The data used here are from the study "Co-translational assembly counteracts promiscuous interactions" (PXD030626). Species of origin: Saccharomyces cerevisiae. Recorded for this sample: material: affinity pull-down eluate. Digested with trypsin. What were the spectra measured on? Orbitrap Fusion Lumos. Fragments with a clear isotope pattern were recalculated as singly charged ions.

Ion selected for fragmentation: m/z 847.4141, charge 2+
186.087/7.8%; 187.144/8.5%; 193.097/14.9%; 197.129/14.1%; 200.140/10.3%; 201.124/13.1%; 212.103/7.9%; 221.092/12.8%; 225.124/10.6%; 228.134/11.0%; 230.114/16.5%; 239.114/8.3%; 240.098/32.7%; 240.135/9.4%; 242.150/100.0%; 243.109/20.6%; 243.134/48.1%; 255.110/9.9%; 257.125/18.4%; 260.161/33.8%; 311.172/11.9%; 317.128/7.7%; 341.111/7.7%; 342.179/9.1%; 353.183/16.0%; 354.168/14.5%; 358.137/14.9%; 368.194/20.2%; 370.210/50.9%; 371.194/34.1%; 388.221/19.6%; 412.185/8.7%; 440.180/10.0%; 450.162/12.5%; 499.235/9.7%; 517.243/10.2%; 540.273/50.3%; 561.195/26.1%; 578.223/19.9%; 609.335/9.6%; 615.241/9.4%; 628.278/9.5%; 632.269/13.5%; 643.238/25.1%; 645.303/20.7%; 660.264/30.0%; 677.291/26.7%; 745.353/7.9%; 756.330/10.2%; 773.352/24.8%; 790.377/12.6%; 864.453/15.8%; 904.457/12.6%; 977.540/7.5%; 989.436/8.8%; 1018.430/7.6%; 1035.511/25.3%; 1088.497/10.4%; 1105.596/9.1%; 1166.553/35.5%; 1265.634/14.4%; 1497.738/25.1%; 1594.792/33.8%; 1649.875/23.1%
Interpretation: GYDNQVIMNASLQQL
Probability correct: 0.99
Next best: none in contention
Formula: C72H116N20O25S; Theoretical neutral mass: 1692.8141 Da; Mass error: -0.3 ppm; Matched intensity: 44%; Backbone bonds with an ion: 7 of 14; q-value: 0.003; Precursor neutral mass: 1692.814 Da; Stretches of unproven order: G1-Y2, D3-N4, M8-L12, Q14-L15
Labelled peaks:
186.087/7.8% "?"; 187.144/8.5% "?"; 193.097/14.9% "a2"; 197.129/14.1% "?"; 200.140/10.3% "?"; 201.124/13.1% "?"; 212.103/7.9% "?"; 221.092/12.8% "b2"; 225.124/10.6% "?"; 228.134/11.0% "?"; 230.114/16.5% "?"; 239.114/8.3% "?"; 240.098/32.7% "?"; 240.135/9.4% "?"; 242.150/100.0% "y2-H2O"; 243.109/20.6% "?"; 243.134/48.1% "y2-NH3"; 255.110/9.9% "?"; 257.125/18.4% "?"; 260.161/33.8% "y2"; 311.172/11.9% "?"; 317.128/7.7% "internal MNA"; 341.111/7.7% "?"; 342.179/9.1% "internal NQV"; 353.183/16.0% "?"; 354.168/14.5% "?"; 358.137/14.9% "internal DNQ"; 368.194/20.2% "?"; 370.210/50.9% "y3-H2O"; 371.194/34.1% "y3-NH3"; 388.221/19.6% "y3"; 412.185/8.7% "?"; 440.180/10.0% "?"; 450.162/12.5% "b4"; 499.235/9.7% "?"; 517.243/10.2% "?"; 540.273/50.3% "?"; 561.195/26.1% "b5-NH3"; 578.223/19.9% "b5"; 609.335/9.6% "?"; 615.241/9.4% "?"; 628.278/9.5% "?"; 632.269/13.5% "?"; 643.238/25.1% "?"; 645.303/20.7% "?"; 660.264/30.0% "b6-NH3"; 677.291/26.7% "b6"; 745.353/7.9% "?"; 756.330/10.2% "?"; 773.352/24.8% "b7-NH3"; 790.377/12.6% "b7"; 864.453/15.8% "?"; 904.457/12.6% "y8"; 977.540/7.5% "?"; 989.436/8.8% "?"; 1018.430/7.6% "b9-NH3"; 1035.511/25.3% "?"; 1088.497/10.4% "?"; 1105.596/9.1% "?"; 1166.553/35.5% "?"; 1265.634/14.4% "?"; 1497.738/25.1% "?"; 1594.792/33.8% "?"; 1649.875/23.1% "?"